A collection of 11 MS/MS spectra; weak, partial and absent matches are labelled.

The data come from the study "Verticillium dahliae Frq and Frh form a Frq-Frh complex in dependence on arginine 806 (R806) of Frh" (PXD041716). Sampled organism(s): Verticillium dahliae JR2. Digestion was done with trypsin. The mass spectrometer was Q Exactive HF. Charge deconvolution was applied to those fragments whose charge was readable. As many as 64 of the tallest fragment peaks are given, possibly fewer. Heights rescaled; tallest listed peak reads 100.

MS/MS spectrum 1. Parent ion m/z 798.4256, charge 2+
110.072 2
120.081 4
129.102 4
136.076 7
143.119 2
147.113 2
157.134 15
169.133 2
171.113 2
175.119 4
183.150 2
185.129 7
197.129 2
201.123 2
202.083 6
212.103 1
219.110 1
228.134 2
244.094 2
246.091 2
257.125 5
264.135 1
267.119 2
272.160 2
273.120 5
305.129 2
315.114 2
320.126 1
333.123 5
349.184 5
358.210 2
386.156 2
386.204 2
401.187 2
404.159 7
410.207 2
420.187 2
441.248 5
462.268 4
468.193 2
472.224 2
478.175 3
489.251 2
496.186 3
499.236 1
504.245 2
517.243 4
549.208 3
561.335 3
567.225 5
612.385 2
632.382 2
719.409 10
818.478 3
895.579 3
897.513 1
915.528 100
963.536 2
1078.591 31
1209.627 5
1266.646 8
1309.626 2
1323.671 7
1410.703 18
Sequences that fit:
- AISGGMYPVSAVLSSR as its M+1 isotope (highly likely, 90%)
Formula: C69H115N19O22S
Bonds covered: 13 of 15
Organism: Verticillium dahliae
Explained peaks:
imm Y: 136.076
int. AV-CO: 143.119
a2: 157.134
int. PV-CO: 169.133
int. AV: 171.113
y1: 175.119
b2: 185.129
int. PV: 197.129
int. IS: 201.123
int. SGG: 202.083
int. GGM: 246.091
b3: 272.160
int. SGGM: 333.123
y3: 349.184
a5: 358.210
b5: 386.204
y4: 462.268
a6: 489.251
b6-H2O: 499.236
b6: 517.243
y5: 561.335
y6: 632.382
y7: 719.409
y8: 818.478
y9-H2O: 897.513
y9: 915.528
y10: 1078.591
y11: 1209.627
y12: 1266.646
y13: 1323.671
y14: 1410.703

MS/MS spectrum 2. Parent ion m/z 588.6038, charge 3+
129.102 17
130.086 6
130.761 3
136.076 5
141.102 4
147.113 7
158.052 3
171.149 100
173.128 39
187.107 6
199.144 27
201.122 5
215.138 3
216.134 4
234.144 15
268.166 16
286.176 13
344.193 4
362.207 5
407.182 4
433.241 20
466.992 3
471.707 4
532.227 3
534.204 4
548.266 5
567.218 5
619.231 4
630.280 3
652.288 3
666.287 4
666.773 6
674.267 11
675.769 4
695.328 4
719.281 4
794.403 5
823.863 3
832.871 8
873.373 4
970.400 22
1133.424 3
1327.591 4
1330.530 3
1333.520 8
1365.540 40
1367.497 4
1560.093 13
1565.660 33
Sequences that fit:
- VVSIPC(cam)FEVFDAQSK + a calcium ion in place of two protons (+37.947 Da) (site open) (highly likely, 90%)
Organism: Verticillium dahliae
Explained peaks:
y1-H2O: 129.102
y1-NH3: 130.086
y1: 147.113
a2: 171.149
int. SI-CO: 173.128
int. VS: 187.107
b2: 199.144
int. SI: 201.122
y2-H2O: 216.134
y2: 234.144
b3-H2O: 268.166
b3: 286.176
y3-H2O: 344.193
y3: 362.207
y4: 433.241
y5: 548.266
y11-H2O++: 674.267
y7: 794.403
y14-H2O++: 823.863
y14++: 832.871
b8: 970.400
y11: 1365.540
y13: 1565.660

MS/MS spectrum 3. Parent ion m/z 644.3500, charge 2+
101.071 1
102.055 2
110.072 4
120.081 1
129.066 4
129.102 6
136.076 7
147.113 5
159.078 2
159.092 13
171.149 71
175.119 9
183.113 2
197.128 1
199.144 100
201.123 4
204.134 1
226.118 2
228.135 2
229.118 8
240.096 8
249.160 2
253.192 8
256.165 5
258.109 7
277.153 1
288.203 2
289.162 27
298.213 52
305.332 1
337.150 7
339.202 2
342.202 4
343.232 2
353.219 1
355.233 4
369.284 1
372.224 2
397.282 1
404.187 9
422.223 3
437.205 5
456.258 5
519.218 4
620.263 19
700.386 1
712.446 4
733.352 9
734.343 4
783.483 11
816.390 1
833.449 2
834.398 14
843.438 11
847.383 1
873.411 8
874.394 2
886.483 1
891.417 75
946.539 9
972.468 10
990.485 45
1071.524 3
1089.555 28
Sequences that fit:
- VVVVGTITDDNR (almost certain, 99%)
Formula: C54H94N16O20
Bonds covered: 10 of 11
Organism: Verticillium dahliae
Peptide ends: one end was not made by the enzyme
Explained peaks:
int. GT: 159.078
a2: 171.149
y1: 175.119
b2: 199.144
int. VVG: 256.165
y2: 289.162
b3: 298.213
int. VVVG: 355.233
a4: 369.284
b4: 397.282
y3: 404.187
y8-H2O++: 437.205
y4: 519.218
y5: 620.263
y6: 733.352
y7-H2O: 816.390
y7: 834.398
y8-H2O: 873.411
y8-NH3: 874.394
y8: 891.417
y9-H2O: 972.468
y9: 990.485
y10: 1089.555

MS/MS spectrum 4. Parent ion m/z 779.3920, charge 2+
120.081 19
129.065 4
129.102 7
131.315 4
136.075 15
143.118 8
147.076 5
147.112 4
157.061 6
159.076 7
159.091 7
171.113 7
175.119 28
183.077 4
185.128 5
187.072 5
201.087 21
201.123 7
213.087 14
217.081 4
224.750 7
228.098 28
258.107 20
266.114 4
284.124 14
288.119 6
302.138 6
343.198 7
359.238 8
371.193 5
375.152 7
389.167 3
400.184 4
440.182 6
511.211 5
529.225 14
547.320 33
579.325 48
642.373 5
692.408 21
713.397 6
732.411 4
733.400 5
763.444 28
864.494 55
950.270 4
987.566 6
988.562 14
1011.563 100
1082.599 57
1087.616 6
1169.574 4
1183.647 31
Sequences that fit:
- SSAETAFTALGYAIR (highly likely, 90%)
Formula: C69H108N18O23
Bonds covered: 9 of 14
Peptide ends: one end was not made by the enzyme
Explained peaks:
imm F: 120.081
imm Y: 136.075
int. LG-CO: 143.118
a2: 147.076
b2-H2O: 157.061
int. SA: 159.076
int. LG: 171.113
y1: 175.119
int. AE-H2O: 183.077
int. AL: 185.128
int. AE: 201.087
b3-H2O: 228.098
int. SAE: 288.119
int. TALG: 343.198
y3: 359.238
b4: 375.152
int. SAET: 389.167
b6-H2O: 529.225
y5: 579.325
y6: 692.408
y7: 763.444
y8: 864.494
y9: 1011.563
y10: 1082.599
y11: 1183.647

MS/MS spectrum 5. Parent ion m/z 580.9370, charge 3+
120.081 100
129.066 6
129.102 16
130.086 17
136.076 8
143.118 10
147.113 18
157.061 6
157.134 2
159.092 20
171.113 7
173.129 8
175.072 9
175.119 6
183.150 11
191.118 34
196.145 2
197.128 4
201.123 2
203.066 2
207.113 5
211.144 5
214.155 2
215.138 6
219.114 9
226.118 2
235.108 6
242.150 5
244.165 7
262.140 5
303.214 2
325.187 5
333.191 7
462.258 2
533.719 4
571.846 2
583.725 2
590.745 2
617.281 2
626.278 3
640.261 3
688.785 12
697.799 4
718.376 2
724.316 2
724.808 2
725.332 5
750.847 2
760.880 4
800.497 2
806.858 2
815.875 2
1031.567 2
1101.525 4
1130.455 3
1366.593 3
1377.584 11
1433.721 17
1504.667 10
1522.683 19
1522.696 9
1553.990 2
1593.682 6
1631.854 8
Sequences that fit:
- FAPLNSWPDNVSLDK, carrying a potassium ion in place of a proton (+37.956 Da) at an undetermined site (about even, 40%)
Explained peaks:
imm F: 120.081
y1-H2O: 129.102
y1-NH3: 130.086
y1: 147.113
imm W: 159.092
int. SL-CO: 173.129
int. PL-CO: 183.150
a2: 191.118
int. SL: 201.123
int. PL: 211.144
b2: 219.114
y2: 262.140
int. PLN: 325.187
y4: 462.258
b12: 1366.593
y13-H2O: 1504.667
y13: 1522.696

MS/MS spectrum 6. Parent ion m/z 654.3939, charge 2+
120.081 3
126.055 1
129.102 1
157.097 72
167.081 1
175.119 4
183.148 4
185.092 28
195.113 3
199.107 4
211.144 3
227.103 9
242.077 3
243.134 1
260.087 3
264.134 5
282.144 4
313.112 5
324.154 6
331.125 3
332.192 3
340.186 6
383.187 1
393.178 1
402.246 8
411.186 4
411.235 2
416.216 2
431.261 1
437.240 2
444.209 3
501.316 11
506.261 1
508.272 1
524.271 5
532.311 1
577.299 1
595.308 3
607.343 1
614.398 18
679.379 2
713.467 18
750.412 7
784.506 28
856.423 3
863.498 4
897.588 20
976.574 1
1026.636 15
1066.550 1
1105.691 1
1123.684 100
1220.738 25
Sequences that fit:
- SPPELAVLVGGLR (highly likely, 90%)
Formula: C59H102N16O17
Bonds covered: 10 of 12
Organism: Verticillium dahliae
Peptide ends: one end was not made by the enzyme
Explained peaks:
a2: 157.097
b2-H2O: 167.081
y1: 175.119
b2: 185.092
int. PP: 195.113
int. PE-CO: 199.107
int. PE: 227.103
int. EL: 243.134
b3-H2O: 264.134
b3: 282.144
int. PPE: 324.154
int. PEL: 340.186
b4-H2O: 393.178
y4: 402.246
b4: 411.186
int. PPEL: 437.240
y5: 501.316
b5-H2O: 506.261
int. PPELA: 508.272
b5: 524.271
b6-H2O: 577.299
b6: 595.308
int. PPELAV: 607.343
y6: 614.398
y7: 713.467
y8: 784.506
y9: 897.588
y10: 1026.636
y11: 1123.684
y12: 1220.738

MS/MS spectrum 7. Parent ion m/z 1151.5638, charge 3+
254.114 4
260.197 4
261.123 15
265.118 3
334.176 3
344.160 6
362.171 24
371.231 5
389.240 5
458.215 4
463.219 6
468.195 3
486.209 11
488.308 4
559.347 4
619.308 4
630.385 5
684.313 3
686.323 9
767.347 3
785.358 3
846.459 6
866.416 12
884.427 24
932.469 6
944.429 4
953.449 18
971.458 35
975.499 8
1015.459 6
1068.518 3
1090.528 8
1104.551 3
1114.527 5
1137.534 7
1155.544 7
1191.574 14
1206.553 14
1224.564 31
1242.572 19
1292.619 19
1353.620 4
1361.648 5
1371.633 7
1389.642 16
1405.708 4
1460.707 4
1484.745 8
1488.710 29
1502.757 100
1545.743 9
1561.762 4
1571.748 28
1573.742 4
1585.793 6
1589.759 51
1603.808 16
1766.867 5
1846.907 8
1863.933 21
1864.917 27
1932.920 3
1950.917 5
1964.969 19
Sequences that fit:
- (cam)-GFSHPTTVSPSSFVTPYTPLTTDESEAAVEIK (less likely, 35%)
- GFSH(cam)PTTVSPSSFVTPYTPLTTDESEAAVEIK (less likely, 35%)
Explained peaks (first sequence):
y2: 260.197
int. PY: 261.123
int. YT: 265.118
int. SFV: 334.176
int. TPY-H2O: 344.160
int. TPY: 362.171
y3-H2O: 371.231
y3: 389.240
a4: 458.215
int. TPYT: 463.219
b4-H2O: 468.195
b4: 486.209
y4: 488.308
y5: 559.347
int. PSSFVT: 619.308
y6: 630.385
b6: 684.313
b13-H2O++: 686.323
b7-H2O: 767.347
b7: 785.358
y8: 846.459
b8-H2O: 866.416
b8: 884.427
y17++: 932.469
b9-H2O: 953.449
b9: 971.458
y9: 975.499
b10: 1068.518
y10: 1090.528
b11-H2O: 1137.534
b11: 1155.544
y11: 1191.574
b12-H2O: 1224.564
b12: 1242.572
y12: 1292.619
a13: 1361.648
b13-H2O: 1371.633
b13: 1389.642
y13: 1405.708
y14-H2O: 1484.745
b14: 1488.710
y14: 1502.757
a15: 1561.762
b15-H2O: 1571.748
y15-H2O: 1585.793
b15: 1589.759
y15: 1603.808
y16: 1766.867
y17-NH3: 1846.907
y17: 1863.933
b18-H2O: 1932.920
b18: 1950.917
y18: 1964.969

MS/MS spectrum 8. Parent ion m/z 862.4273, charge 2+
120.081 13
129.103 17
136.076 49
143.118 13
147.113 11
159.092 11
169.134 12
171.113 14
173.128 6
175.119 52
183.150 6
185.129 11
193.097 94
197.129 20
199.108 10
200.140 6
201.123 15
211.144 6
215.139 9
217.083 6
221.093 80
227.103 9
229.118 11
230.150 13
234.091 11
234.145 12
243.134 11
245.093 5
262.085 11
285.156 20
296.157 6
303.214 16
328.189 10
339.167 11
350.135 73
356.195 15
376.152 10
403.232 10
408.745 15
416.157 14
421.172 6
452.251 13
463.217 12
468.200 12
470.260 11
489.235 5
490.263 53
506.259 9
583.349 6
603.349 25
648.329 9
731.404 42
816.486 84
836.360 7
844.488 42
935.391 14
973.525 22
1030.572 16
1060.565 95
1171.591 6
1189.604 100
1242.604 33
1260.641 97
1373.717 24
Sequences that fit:
- GYELAESEIQISLDR as its M+1 isotope (highly likely, 90%)
Formula: C74H119N19O28
Bonds covered: 12 of 14
Organism: Verticillium dahliae
Explained peaks:
imm Y: 136.076
int. IS-CO: 173.128
y1: 175.119
int. LA: 185.129
a2: 193.097
int. IS: 201.123
int. EL-CO: 215.139
int. ES: 217.083
b2: 221.093
int. LD: 229.118
int. EL: 243.134
b3: 350.135
y3: 403.232
b4: 463.217
y4: 490.263
y5: 603.349
y6: 731.404
y7: 844.488
y8: 973.525
y9: 1060.565
y10-H2O: 1171.591
y10: 1189.604
y11: 1260.641
y12: 1373.717

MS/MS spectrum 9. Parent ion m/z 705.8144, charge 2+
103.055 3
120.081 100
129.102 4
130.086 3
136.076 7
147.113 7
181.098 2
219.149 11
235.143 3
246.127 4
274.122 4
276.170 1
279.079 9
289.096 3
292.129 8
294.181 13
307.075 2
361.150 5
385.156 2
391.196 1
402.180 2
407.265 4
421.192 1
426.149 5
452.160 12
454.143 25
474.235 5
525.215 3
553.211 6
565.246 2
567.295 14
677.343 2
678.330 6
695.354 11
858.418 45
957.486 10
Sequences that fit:
- C(pyrocam)YFVYQC(cam)IFK (more likely than not, 75%)
Explained peaks:
imm F: 120.081
y1-H2O: 129.102
y1-NH3: 130.086
imm Y: 136.076
y1: 147.113
int. C(cam)I-CO: 246.127
int. C(cam)I: 274.122
y2-H2O: 276.170
a2: 279.079
int. QC(cam): 289.096
int. YQ: 292.129
y2: 294.181
b2: 307.075
int. VYQ: 391.196
int. QC(cam)I: 402.180
y3: 407.265
int. C(cam)IF: 421.192
a3: 426.149
int. YQC(cam): 452.160
b3: 454.143
a4: 525.215
b4: 553.211
int. YQC(cam)I: 565.246
y4: 567.295
y5-NH3: 678.330
y5: 695.354
y6: 858.418
y7: 957.486

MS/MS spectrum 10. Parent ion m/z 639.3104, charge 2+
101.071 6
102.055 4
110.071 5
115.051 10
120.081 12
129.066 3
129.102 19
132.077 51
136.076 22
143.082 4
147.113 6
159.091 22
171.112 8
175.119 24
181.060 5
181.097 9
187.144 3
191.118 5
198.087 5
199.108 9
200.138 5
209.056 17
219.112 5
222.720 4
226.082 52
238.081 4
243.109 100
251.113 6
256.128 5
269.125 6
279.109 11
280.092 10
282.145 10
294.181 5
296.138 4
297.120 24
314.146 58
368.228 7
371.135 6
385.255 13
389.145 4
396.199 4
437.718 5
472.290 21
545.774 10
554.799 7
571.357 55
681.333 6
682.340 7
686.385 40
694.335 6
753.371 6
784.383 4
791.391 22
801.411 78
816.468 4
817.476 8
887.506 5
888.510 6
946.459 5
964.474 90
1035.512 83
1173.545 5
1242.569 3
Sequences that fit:
- NQAYN(deam)DVSPLR (almost certain, 99%)
Formula: C54H84N16O20
Bonds covered: 8 of 10
Explained peaks:
imm Q: 101.071
imm Y: 136.076
y1: 175.119
b2-NH3: 226.082
b2: 243.109
b3-H2O: 296.138
b3-NH3: 297.120
b3: 314.146
y3-NH3: 368.228
y3: 385.255
y4: 472.290
y5: 571.357
y6: 686.385
y7-NH3: 784.383
y7: 801.411
y8-H2O: 946.459
y8: 964.474
y9: 1035.512

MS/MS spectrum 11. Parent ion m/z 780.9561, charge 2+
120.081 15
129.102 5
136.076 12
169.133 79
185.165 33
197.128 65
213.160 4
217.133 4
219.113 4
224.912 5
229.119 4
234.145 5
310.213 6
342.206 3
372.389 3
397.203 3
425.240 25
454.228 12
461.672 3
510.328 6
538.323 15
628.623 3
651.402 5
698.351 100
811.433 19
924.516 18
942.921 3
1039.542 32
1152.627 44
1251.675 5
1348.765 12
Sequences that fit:
- VIPVIDLLPFGYSK (almost certain, 99%)
Formula: C77H121N15O19
Bonds covered: 10 of 13
Organism: Verticillium dahliae
Peptide ends: one end was not made by the enzyme
Explained peaks:
imm F: 120.081
y1-H2O: 129.102
imm Y: 136.076
int. PV-CO: 169.133
a2: 185.165
int. PV: 197.128
b2: 213.160
int. ID: 229.119
y2: 234.145
b3: 310.213
y3: 397.203
int. PVID: 425.240
y4: 454.228
int. PVIDL: 538.323
int. PVIDLL: 651.402
y6: 698.351
y7: 811.433
y8: 924.516
y9: 1039.542
y10: 1152.627
y12: 1348.765